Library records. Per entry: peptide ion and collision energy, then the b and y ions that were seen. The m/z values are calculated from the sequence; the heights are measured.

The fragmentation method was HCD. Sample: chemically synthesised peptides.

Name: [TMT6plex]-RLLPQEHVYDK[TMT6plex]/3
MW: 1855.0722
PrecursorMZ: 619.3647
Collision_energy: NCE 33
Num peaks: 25
306.72 3 b3++
355.25 3 b4++
376.28 33 y1+
386.27 3 b1+
419.28 6 b5++
445.75 14 y5++
483.80 38 b6++
491.30 18 y2+
499.36 2 b2+
510.27 2 y6++
552.33 100 b7++
601.86 52 b8++
612.44 8 b3+
622.83 11 y8++
654.37 83 y3+
679.37 2 y9++
683.40 6 b9++
735.91 1 y10++
740.91 14 b10++
753.43 30 y4+
837.55 4 b5+
890.49 6 y5+
966.59 16 b6+
1019.54 2 y6+
1103.65 2 b7+

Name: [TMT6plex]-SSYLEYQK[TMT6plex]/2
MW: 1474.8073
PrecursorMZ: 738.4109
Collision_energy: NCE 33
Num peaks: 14
317.20 34 b1+
376.28 59 y1+
404.23 38 b2+
504.33 41 y2+
567.30 57 b3+
667.40 76 y3+
680.38 49 b4+
796.44 50 y4+
809.42 100 b5+
909.52 37 y5+
972.49 38 b6+
1072.59 29 y6+
1100.55 37 b7+
1159.62 34 y7+

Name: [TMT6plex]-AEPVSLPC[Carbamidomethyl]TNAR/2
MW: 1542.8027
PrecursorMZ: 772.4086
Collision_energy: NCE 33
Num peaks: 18
175.12 18 y1+
246.16 4 y2+
301.21 41 b1+
360.20 2 y3+
430.25 100 b2+
461.25 3 y4+
527.30 5 b3+
626.37 9 b4+
713.40 13 b5+
718.33 17 y6+
826.49 17 b6+
831.41 3 y7+
918.45 7 y8+
1017.51 1 y9+
1083.57 1 b8+
1114.57 34 y10+
1243.61 6 y11+
1369.70 1 b11+

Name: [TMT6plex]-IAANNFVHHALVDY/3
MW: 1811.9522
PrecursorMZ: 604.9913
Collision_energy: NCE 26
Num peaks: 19
182.08 52 y1+
297.11 65 y2+
343.25 11 b1+
396.18 6 y3+
414.29 11 b2+
485.33 4 b3+
548.81 12 b8++
617.34 33 b9++
652.86 75 b10++
709.40 100 b11++
713.41 21 b5+
717.36 3 y6+
758.93 54 b12++
816.45 52 b13++
854.42 6 y7+
860.48 3 b6+
953.48 4 y8+
959.55 3 b7+
1096.61 5 b8+

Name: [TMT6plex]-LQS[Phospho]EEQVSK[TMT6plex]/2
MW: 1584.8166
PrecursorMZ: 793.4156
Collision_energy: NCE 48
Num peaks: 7
343.25 100 b1+
376.28 41 y1+
463.31 56 y2+
471.31 43 b2+
562.38 15 y3+
690.43 7 y4+
819.48 5 y5+

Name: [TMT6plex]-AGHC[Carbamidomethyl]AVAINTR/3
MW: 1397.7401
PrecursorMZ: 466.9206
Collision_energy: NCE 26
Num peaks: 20
175.12 5 y1+
248.15 15 b3++
328.16 78 b4++
337.20 1 y6++
358.23 7 b2+
363.68 100 b5++
390.21 11 y3+
413.22 36 b6++
448.73 18 b7++
452.74 9 y8++
495.29 39 b3+
503.29 27 y4+
505.28 1 b8++
574.33 79 y5+
612.82 1 b10++
655.32 2 b4+
673.40 60 y6+
726.36 3 b5+
744.44 38 y7+
904.47 9 y8+

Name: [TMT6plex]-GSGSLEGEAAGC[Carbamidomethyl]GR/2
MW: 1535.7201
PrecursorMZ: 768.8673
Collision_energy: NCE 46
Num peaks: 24
175.12 60 y1+
232.14 26 y2+
287.19 33 b1+
374.22 26 b2+
392.17 13 y3+
431.25 29 b3+
449.19 20 y4+
518.28 100 b4+
520.23 22 y5+
591.27 61 y6+
631.36 64 b5+
720.31 6 y7+
760.40 53 b6+
777.33 49 y8+
817.43 54 b7+
906.37 12 y9+
946.47 48 b8+
1017.51 15 b9+
1019.46 6 y10+
1088.54 5 b10+
1106.49 3 y11+
1145.56 3 b11+
1163.51 7 y12+
1250.54 4 y13+

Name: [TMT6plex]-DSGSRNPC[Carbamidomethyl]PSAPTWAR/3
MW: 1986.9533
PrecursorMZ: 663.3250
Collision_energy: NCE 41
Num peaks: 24
175.12 59 y1+
246.16 7 y2+
345.20 25 b1+
366.70 27 b5++
423.72 12 b6++
432.23 12 b2+
489.25 15 b3+
533.28 5 y4+
552.26 17 b8++
576.28 21 b4+
630.34 33 y5+
644.30 27 b10++
679.82 35 b11++
701.37 12 y6+
728.35 4 b12++
778.87 21 y14++
788.40 23 y7+
822.39 24 y15++
871.91 5 b14++
885.46 100 y8+
1045.49 11 y9+
1142.54 46 y10+
1256.58 9 y11+
1358.63 5 b11+

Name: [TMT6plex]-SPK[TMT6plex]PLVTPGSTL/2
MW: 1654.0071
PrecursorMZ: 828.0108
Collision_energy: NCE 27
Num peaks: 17
233.15 3 y2+
317.20 20 b1+
474.26 96 y5+
540.86 46 b6++
575.30 29 y6+
591.39 100 b7++
639.91 3 b8++
668.42 19 b9++
669.91 4 y11++
711.94 51 b10++
762.46 57 b11++
771.51 23 b3+
884.51 9 y9+
981.65 8 b5+
1080.72 26 b6+
1181.77 54 b7+
1338.82 9 y11+

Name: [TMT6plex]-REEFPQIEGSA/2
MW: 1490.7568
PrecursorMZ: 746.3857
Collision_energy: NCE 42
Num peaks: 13
177.09 16 y2+
234.11 2 y3+
386.27 12 b1+
444.74 57 b5++
508.77 100 b6++
515.31 6 b2+
565.31 12 b7++
629.84 11 b8++
644.36 35 b3+
658.35 3 b9++
791.42 19 b4+
888.48 6 b5+
1016.54 32 b6+

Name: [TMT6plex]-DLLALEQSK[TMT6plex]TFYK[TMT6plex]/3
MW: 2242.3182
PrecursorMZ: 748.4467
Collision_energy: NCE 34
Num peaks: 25
345.20 86 b1+
376.28 100 y1+
458.28 70 b2+
539.34 38 y2+
571.37 64 b3+
572.86 24 y5++
616.38 36 y6++
642.40 59 b4+
680.41 77 y7++
686.41 30 y3+
728.94 58 b9++
744.93 42 y8++
755.49 31 b5+
779.47 33 b10++
787.46 43 y4+
801.47 39 y9++
836.99 57 y10++
853.00 17 b11++
884.53 26 b6+
893.53 33 y11++
934.53 23 b12++
950.07 33 y12++
1012.59 8 b7+
1099.62 4 b8+
1231.75 3 y6+

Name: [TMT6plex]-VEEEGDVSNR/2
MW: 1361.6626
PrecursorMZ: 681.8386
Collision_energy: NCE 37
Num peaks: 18
175.12 32 y1+
289.16 5 y2+
329.24 25 b1+
376.19 7 y3+
458.28 19 b2+
475.26 97 y4+
587.32 20 b3+
590.29 2 y5+
647.31 20 y6+
716.37 16 b4+
773.39 8 b5+
776.35 14 y7+
888.41 100 b6+
905.40 15 y8+
987.48 16 b7+
1034.44 26 y9+
1074.52 8 b8+
1188.56 14 b9+